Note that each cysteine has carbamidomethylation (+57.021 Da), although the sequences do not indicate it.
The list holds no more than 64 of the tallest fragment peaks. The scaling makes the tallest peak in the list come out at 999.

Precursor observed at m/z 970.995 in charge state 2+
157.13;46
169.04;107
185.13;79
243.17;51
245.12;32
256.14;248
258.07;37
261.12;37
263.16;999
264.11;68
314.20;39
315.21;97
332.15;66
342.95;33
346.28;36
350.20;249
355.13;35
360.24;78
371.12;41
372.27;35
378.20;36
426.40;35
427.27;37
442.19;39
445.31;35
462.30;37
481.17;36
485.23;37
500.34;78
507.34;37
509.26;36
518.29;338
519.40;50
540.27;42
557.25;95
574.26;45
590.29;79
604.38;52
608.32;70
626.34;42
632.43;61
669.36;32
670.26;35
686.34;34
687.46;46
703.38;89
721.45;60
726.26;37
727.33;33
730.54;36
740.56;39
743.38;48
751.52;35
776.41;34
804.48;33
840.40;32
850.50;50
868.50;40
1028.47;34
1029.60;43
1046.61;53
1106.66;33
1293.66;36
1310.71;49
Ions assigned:
245.12 → y2-18
263.16 → y2
332.15 → y3-18
350.20 → y3 or a3
360.24 → b3-18
378.20 → b3
500.34 → y5-18
509.26 → b4
518.29 → y5
519.40 → y5+i
590.29 → b5-18
608.32 → b5
703.38 → b6-18
721.45 → b6
840.40 → a7
850.50 → b7-18
868.50 → b7
1293.66 → b11-17
1310.71 → b11
Candidate: YTIMVLFANQEIPASPF
Assignment confidence: confident, 99%
Chemical formula: C92H137N19O25S
Matched intensity: 53%
Bond coverage: 8 of 16
Protein match: Filamin-C (FLNC, Q14315)
Protein positions: 841-857
Species: Homo sapiens
Precursor neutral mass: 1939.975 Da
Order not fixed by the main ion series: Y1-I3, A8-E11, P13-S15, P16-F17

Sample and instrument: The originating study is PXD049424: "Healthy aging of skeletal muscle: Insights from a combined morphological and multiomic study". Organism(s): Homo sapiens. Experimental condition: material: skeletal muscle biopsy; clinical group: healthy (no neuromuscular disorder); extract: whole tissue protein lysate, tryptic digest. Proteins were subjected to digestion with trypsin. MS2 spectra: HCD, acquired on Orbitrap Fusion Lumos. The fragment scans are low resolution (about ±0.5 m/z).